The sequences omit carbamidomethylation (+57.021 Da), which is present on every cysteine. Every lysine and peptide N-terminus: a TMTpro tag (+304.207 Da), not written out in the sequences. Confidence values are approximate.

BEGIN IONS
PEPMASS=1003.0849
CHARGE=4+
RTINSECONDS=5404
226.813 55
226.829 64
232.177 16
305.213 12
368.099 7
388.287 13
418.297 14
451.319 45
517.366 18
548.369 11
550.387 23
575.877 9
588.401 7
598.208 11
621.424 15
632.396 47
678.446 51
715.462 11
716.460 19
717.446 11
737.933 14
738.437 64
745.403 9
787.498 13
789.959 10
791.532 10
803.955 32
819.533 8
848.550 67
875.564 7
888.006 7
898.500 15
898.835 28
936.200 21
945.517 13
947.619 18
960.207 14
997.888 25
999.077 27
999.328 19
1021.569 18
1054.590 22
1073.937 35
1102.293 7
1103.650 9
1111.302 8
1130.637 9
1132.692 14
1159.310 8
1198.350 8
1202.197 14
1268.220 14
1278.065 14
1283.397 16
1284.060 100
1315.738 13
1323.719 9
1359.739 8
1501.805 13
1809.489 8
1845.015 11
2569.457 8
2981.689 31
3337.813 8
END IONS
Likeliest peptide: LVAEKNPDMPADELEKLANAVGIGAVK, 0.99
Mods: only the fixed ones; Calculated mass: 4008.3076 Da; Share of listed intensity explained: 48%; Bonds covered: 20 of 26; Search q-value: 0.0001
Peak annotations: 451.319 [y1 +K], 550.387 [y2 +V], 621.424 [y3 +A], 678.446 [y4 +G], 791.532 [y5 +I], 848.550 [y6 +G], 947.619 [y7 +V], 1132.692 [y9 +NA], 1202.197 [y18++], 418.297 [b1 +L], 517.366 [b2 +V], 588.401 [b3 +A], 717.446 [b4 +E], 632.396 [b6++ +KN], 738.437 [b8++ +PD], 803.955 [b9++ +M], 888.006 [b11++ +PA], 945.517 [b12++ +D], 898.500 [b16+++], 936.200 [b17+++ +L], 997.888 [b19+++ +AN], 1021.569 [b20+++ +A], 1054.590 [b21+++ +V], 1111.302 [b23+++ +GI], 305.213 [cleaved tag], 898.835 [b16+++ 13C]

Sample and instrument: Proteolytic enzyme: trypsin. Instrument of acquisition: Orbitrap Fusion Lumos.